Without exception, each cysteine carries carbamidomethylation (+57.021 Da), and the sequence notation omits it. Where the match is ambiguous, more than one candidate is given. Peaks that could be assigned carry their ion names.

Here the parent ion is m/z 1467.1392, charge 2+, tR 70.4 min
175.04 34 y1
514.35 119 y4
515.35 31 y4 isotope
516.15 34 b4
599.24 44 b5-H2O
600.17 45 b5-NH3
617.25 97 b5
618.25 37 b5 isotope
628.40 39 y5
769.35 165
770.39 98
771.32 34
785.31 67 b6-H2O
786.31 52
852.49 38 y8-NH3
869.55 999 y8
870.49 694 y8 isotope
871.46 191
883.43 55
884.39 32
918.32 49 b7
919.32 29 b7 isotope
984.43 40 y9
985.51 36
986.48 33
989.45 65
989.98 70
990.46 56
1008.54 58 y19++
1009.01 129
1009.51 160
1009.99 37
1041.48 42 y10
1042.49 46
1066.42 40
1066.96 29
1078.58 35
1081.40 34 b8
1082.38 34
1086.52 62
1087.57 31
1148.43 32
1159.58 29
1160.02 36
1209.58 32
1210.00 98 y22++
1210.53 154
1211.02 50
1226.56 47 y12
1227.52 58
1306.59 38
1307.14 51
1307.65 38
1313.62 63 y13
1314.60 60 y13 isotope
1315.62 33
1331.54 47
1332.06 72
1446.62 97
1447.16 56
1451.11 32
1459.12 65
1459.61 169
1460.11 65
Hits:
1) (carb)-NDQDTWDYTNPNLSGQGDPGSNPNKR - 85%
2) something unlisted - 15%
PTMs: carbamylation on the N-terminus
Formula: C120H177N39O48
Mass error: +1.0 ppm
Intensity explained: 51%
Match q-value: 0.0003
Neutral mass: 2932.264 Da

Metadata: The sample was taken from Homo sapiens. Digestion: trypsin. Fragmentation: HCD; instrument: Orbitrap Fusion Lumos. MS2 resolution: low (0.5 m/z tolerance).